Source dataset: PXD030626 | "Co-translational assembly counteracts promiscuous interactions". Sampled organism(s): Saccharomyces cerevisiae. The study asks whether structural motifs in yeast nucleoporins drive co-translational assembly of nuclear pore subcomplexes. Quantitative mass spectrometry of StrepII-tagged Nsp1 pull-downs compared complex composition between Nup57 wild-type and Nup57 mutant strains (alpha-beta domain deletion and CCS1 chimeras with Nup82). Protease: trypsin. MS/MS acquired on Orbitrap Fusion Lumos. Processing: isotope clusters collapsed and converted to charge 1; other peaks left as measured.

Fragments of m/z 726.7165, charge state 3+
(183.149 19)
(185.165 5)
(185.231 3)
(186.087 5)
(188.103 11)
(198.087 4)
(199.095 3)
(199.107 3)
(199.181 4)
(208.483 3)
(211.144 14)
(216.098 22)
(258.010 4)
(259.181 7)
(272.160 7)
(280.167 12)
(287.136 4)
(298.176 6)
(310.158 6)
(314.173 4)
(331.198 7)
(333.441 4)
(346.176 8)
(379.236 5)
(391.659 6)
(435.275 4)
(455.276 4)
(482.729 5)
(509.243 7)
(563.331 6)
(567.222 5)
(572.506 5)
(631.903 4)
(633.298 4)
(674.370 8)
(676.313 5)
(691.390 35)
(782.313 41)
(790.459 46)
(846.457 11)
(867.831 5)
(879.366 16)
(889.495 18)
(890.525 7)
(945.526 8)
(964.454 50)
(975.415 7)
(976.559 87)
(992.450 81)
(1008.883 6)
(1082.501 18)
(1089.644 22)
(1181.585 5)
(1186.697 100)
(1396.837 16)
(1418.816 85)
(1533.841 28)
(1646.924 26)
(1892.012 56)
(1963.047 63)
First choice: NTANMIDPLPLSVVQQFIR with a sodium ion in place of a proton (+21.982 Da) (unlocalised)
Probability: 0.90
Could also be: nothing close
Protein match: Ribosome biogenesis ATPase RIX7 (RIX7, Q07844) | Protein positions: 469-487 | Taxon: Saccharomyces cerevisiae | Precursor neutral mass: 2177.128 Da
Assigned peaks: 183.149 (int. PL-CO), 186.087 (int. AN), 188.103 (a2+), 198.087 (b2-H2O+), 211.144 (int. PL), 216.098 (b2+), 280.167 (int. PLS-H2O), 287.136 (b3+), 298.176 (int. PLS), 435.275 (y3+), 563.331 (y4+), 674.370 (y5-NH3+), 691.390 (y5+), 782.313 (b7+), 790.459 (y6+), 879.366 (b8+), 889.495 (y15++), 964.454 (a9+), 975.415 (b9-NH3+), 976.559 (y8+), 992.450 (b9+), 1089.644 (y9+), 1186.697 (y10+), 1396.837 (y12+), 1533.841 (y13+), 1646.924 (y14+), 1892.012 (y16+), 1963.047 (y17+)